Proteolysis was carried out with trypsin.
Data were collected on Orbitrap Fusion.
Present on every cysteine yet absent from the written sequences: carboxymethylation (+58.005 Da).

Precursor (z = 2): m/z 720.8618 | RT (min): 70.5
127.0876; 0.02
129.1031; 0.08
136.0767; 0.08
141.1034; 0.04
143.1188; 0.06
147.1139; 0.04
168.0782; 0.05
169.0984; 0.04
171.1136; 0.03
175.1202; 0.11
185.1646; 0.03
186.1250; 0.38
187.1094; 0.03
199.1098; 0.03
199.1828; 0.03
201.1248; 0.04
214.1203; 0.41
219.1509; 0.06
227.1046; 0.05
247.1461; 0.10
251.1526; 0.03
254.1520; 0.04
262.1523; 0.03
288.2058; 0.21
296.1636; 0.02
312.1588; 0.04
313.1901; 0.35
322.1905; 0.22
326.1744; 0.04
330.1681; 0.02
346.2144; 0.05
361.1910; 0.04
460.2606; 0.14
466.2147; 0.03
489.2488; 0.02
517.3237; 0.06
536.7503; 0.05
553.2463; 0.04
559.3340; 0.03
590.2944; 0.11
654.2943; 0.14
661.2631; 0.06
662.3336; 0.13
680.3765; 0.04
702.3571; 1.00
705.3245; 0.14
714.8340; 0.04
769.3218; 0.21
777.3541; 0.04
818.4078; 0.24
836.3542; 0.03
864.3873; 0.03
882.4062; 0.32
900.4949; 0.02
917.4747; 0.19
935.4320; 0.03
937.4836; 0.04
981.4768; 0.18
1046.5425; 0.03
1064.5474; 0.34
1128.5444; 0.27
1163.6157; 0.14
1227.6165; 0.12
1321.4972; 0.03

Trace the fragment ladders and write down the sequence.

The neutral mass is 1439.709 Da for the 2+ precursor at m/z 720.8618.

We read the y series from the C-terminus, starting from water plus a proton (19.018):
y1 175.1202: +156.1024 = R
y ion 466.2147: +291.0945 = an unresolved gap
y ion 553.2463: +87.0316 = S
y ion 654.2943: +101.0480 = T
y ion 769.3218: +115.0275 = D
y ion 882.4062: +113.0844 = L/I
y ion 981.4768: +99.0706 = V
y ion 1128.5444: +147.0676 = F
y ion 1227.6165: +99.0721 = V
From the last y ion up to MH+: 213.10 = possibly N + V (order not shown)

Reading from the N-terminal end, the b series starts at a proton (1.007):
b2 214.1203: +213.1130 = possibly G + R, or N + V (order not shown)
b3 313.1901: +99.0698 = V
b4 460.2606: +147.0705 = F
b5 559.3340: +99.0734 = V

The steps fix [213.1130]VFVLDTS[291.0945]R, where a mass stands for residues that they leave open. Any L could be I.

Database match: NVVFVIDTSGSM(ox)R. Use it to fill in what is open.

213.1130: NV, 213.111 by calculation
291.0945: GSM(ox), 291.089 by calculation
Peptide mass: 1439.708 Da (calculated).

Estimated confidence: almost certain, 99%
What each peak is:
175.1202 → y(1)
466.2147 → y(4)
553.2463 → y(5)
654.2943 → y(6)
769.3218 → y(7)
882.4062 → y(8)
981.4768 → y(9)
1128.5444 → y(10)
1227.6165 → y(11)
214.1203 → b(2)
313.1901 → b(3)
460.2606 → b(4)
559.3340 → b(5)
489.2488 → y(5)-CH4SO
590.2944 → y(6)-CH4SO
705.3245 → y(7)-CH4SO
818.4078 → y(8)-CH4SO
917.4747 → y(9)-CH4SO
1064.5474 → y(10)-CH4SO
1163.6157 → y(11)-CH4SO
296.1636 → b(3)-NH3
186.1250 → a(2)
312.1588 → internal IDT-H2O
330.1681 → internal IDT
346.2144 → internal VVF